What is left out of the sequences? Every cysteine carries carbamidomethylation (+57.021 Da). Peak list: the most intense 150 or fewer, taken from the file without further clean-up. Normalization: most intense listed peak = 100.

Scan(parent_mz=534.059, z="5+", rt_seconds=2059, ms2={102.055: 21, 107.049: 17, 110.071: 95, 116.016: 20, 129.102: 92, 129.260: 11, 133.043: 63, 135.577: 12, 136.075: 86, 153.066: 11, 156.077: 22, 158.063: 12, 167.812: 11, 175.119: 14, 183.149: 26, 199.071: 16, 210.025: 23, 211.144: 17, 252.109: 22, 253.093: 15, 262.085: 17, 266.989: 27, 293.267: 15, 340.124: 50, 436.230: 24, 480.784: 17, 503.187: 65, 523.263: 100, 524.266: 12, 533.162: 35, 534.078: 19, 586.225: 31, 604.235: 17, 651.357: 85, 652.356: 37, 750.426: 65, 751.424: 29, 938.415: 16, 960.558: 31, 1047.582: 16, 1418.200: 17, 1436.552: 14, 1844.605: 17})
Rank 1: HN[Deamidated]SYTCEATHKTSTSPIVKSFNR
Confidence in the match: fairly confident
Modified residues: deamidation on N2
Calculated mass: 2665.2555 Da
Intensity explained: 67%
Backbone bonds with an ion: 10 of 22
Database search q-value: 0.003
Residues whose order the peaks leave open: H1-N2, C6-S15, P16-I17, F21-N22
Labelled peaks: {"175.119": "y1", "436.230": "y3", "523.263": "y4", "651.357": "y5", "750.426": "y6", "960.558": "y8", "480.784": "y8^2", "253.093": "b2", "340.124": "b3", "503.187": "b4", "604.235": "b5", "586.225": "b5-H2O", "183.149": "int PI-CO", "211.144": "int PI", "262.085": "int TC", "102.055": "E immonium", "110.071": "H immonium", "133.043": "C(cam) immonium", "136.075": "Y immonium", "524.266": "y4+i", "652.356": "y5+i", "751.424": "y6+i"}

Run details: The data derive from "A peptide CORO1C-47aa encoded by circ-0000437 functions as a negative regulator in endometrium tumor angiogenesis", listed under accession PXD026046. organism=Homo sapiens. Experimental condition: strain: HEC-1-B; material: cells; treatment: IgG control immunoprecipitation. Enzyme: trypsin. Recorded with HCD fragmentation (instrument: LTQ Orbitrap Elite).